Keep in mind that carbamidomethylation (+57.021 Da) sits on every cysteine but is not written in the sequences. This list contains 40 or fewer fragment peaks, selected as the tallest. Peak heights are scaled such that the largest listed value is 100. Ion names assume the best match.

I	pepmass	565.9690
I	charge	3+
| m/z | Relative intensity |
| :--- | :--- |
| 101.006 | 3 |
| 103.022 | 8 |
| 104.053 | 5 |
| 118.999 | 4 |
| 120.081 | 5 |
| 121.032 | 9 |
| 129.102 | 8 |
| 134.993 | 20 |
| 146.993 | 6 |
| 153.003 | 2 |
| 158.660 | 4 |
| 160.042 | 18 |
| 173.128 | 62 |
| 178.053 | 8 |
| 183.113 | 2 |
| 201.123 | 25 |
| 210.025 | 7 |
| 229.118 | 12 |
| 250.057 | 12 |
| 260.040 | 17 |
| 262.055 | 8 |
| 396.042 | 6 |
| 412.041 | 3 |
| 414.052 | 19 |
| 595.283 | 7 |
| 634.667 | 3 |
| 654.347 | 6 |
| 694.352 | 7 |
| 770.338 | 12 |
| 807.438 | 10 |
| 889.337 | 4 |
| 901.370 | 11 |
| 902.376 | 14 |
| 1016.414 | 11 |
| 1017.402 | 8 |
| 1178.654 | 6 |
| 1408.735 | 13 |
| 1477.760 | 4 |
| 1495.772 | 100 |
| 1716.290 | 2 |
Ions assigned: 595.283 y5; 694.352 y6 +V; 807.438 y7 +I; 1178.654 y11; 654.347 y12 2+ +E; 1408.735 y13 +T; 1495.772 y14 +S; 201.123 b2 +SL; 1477.760 y14-H2O; 183.113 b2-H2O; 173.128 a2; 120.081 imm. F
Best match: SLSTEATAKIVSEFGR
Probability: 90%
Theoretical neutral mass: 1694.8839 Da
Matched intensity: 50%
Bonds covered: 7 of 15
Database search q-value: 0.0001
Protein match: Small ribosomal subunit protein uS15 (rpsO, Q8X9M2)
Residues: 2-17
Protein's organism: Escherichia coli

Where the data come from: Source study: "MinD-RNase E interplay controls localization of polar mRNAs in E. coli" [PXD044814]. Organism of origin: Escherichia coli. Sample details: strain: chi1488 (minicell-producing); material: minicells (cell poles); extract: anti-GFP pull-down of MS2-GFP-bound RNA, on-bead tryptic digest. The proteins were cleaved with trypsin. Data acquired on Q Exactive Plus. Note that fragments of known charge are reported as if singly charged.